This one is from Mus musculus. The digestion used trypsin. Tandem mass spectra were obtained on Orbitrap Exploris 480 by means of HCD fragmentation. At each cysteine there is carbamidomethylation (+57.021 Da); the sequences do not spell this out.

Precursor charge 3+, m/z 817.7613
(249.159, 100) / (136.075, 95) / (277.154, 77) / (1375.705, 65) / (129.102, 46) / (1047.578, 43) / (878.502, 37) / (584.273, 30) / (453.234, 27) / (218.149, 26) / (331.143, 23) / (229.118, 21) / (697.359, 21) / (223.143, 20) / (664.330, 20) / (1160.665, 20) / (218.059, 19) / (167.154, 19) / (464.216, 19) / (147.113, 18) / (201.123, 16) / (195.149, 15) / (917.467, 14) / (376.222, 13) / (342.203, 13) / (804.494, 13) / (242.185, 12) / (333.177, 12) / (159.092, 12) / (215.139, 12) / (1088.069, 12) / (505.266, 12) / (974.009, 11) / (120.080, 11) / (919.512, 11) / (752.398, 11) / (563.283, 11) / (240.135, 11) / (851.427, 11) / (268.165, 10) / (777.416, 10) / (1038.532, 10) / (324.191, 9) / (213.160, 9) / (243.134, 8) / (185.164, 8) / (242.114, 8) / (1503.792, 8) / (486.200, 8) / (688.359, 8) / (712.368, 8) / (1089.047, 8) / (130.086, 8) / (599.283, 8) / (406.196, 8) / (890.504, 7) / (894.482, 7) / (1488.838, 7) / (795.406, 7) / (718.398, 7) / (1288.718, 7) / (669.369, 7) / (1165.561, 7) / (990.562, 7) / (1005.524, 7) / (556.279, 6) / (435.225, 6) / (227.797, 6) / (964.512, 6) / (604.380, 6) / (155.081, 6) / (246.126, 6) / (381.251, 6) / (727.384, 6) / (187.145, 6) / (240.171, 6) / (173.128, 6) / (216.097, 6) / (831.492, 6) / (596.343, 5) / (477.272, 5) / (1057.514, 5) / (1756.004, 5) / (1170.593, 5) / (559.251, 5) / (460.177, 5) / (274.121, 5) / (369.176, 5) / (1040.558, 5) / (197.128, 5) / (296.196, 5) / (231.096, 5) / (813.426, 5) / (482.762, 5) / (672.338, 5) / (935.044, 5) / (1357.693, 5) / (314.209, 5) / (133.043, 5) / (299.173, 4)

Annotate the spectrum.
147.113 y1 | 218.149 y2 | 333.177 y3 | 464.216 y4 | 563.283 y5 | 664.330 y6 | 777.416 y7 | 890.504 y8 | 1005.524 y9 | 1165.561 y10 | 1375.705 y12 | 688.359 y12(2+) | 1503.792 y13 | 752.398 y13(2+) | 917.467 y16(2+) | 974.009 y17(2+) | 1038.532 y18(2+) | 1088.069 y19(2+) | 277.154 b2 | 376.222 b3 | 505.266 b4 | 894.482 b15(2+) | 129.102 y1-H2O | 130.086 y1-NH3 | 201.123 y2-NH3 | 1357.693 y12-H2O | 249.159 a2 | 477.272 a4 | 185.164 int LV-CO | 187.145 int LT-CO | 197.128 int LT-H2O | 213.160 int LV | 215.139 int LT | 218.059 int GC | 229.118 int VE | 242.185 int IK | 243.134 int EL | 246.126 int CI-CO | 274.121 int CI | 296.196 int LTV-H2O | 314.209 int LTV | 324.191 int LVE-H2O | 331.143 int LGC | 342.203 int LVE | 486.200 int PLCD | 599.283 int PLCDL | 712.368 int PLCDLL | 133.043 imm C(cam) | 136.075 imm Y

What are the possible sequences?
#1 YLVELGCIKPLCDLLTVMDAK: 99%

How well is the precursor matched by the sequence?
Since the calculated m/z is 817.7614, the error works out to -0.1 ppm.

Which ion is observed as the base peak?
Identity of m/z 249.159: a2 - the first 2 residues (YL), charge 1+, minus CO.

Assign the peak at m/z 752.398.
Assignment for m/z 752.398: y13(2+), i.e. the last 13 residues (KPLCDLLTVMDAK), charge 2+.

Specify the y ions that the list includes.
y1, y2, y3, y4, y5, y6, y7, y8, y9, y10, y12, y13, y16, y17, y18 and y19.